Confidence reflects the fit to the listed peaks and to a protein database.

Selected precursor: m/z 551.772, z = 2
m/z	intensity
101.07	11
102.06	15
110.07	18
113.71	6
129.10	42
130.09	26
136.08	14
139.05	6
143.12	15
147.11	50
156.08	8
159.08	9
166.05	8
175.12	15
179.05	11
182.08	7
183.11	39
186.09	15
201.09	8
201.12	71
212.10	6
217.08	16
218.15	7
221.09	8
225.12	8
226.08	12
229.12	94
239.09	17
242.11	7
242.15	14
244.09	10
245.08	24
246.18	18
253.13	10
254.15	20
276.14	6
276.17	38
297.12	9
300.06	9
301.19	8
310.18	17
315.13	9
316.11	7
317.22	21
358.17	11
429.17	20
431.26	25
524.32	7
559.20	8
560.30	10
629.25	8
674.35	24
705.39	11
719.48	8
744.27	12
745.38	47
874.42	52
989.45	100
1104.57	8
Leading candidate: IDEANENAVK
Estimated confidence: 99%
Modifications: none
Calculated mass: 1101.5302 Da
Cleavages seen: 9 of 9
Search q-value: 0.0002
Peak annotations:
147.11: y1
246.18: y2
317.22: y3
431.26: y4
560.30: y5
674.35: y6
745.38: y7
874.42: y8
989.45: y9
229.12: b2
129.10: y1-H2O
130.09: y1-NH3
201.12: a2
186.09: int AN
201.09: int EA
217.08: int DE-CO
226.08: int NE-H2O
244.09: int NE
245.08: int DE
297.12: int EAN-H2O
315.13: int EAN
316.11: int DEA
429.17: int ANEN
102.06: imm. E

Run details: Peptides were generated by digestion with trypsin. These are HCD spectra acquired on Q Exactive HF.